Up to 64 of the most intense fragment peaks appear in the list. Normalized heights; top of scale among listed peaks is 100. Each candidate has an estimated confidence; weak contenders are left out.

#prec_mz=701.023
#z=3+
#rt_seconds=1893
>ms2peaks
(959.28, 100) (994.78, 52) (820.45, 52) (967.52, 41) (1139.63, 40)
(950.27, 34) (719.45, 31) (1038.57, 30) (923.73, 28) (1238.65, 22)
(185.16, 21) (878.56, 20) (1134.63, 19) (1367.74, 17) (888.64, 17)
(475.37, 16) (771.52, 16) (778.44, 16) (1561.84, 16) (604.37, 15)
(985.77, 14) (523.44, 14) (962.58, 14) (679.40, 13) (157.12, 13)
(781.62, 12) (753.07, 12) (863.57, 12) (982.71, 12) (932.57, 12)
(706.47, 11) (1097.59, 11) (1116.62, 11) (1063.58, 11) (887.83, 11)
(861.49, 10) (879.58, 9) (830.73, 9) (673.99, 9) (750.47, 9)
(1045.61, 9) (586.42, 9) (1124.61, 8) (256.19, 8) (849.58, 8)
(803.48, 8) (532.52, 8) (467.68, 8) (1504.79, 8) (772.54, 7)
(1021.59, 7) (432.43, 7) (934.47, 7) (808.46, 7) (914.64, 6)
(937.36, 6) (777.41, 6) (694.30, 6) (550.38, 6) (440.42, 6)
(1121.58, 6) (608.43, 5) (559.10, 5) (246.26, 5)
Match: LAAANVGHEVTAFTDETQVK
Probability correct: 0.99
Monoisotopic mass: 2100.0487 Da | Bond coverage: 16 of 19 | Measured neutral mass: 2100.047 Da
Peak labels:
246.26 → y2
475.37 → y4
604.37 → y5
719.45 → y6
820.45 → y7
967.52 → y8
1038.57 → y9
1139.63 → y10
1238.65 → y11
1367.74 → y12
1504.79 → y13
753.07 → y13++
1561.84 → y14
781.62 → y14++
887.83 → y16++
923.73 → y17++
959.28 → y18++
994.78 → y19++
185.16 → b2
256.19 → b3
863.57 → b9
432.43 → b9++
962.58 → b10
1063.58 → b11
532.52 → b11++
1134.63 → b12
586.42 → y5-H2O
803.48 → y7-NH3
1021.59 → y9-NH3
1121.58 → y10-H2O
914.64 → y17-H2O++
950.27 → y18-H2O++
985.77 → y19-H2O++
1045.61 → b11-H2O
1116.62 → b12-H2O
157.12 → a2
706.47 → a8
523.44 → b11-H2O++ or b6-NH3

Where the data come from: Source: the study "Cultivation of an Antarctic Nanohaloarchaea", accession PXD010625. The study cultivates the Antarctic nanohaloarchaeon Candidatus Nanohaloarchaeum antarcticus and shows it depends on the haloarchaeal host Halorubrum lacusprofundi. Proteomics of an enrichment co-culture rich in the nanohaloarchaeon assessed its metabolic pathways and the very large SPEARE protein. Protein from one culture was separated by gel electrophoresis into molecular-weight slices, and each slice was analysed. The sample: run type: fraction series; organism: Candidatus Nanohaloarchaeum antarcticus with Halorubrum lacusprofundi (enrichment co-culture); material: cells (whole cell protein extract); extract: SDS-PAGE gel slice, in-gel trypsin digest; fraction: gel slice 95-175 kDa. The sample was digested using trypsin. Tandem mass spectra were obtained on Orbitrap Fusion Lumos. Fragment tolerance: 0.5 m/z.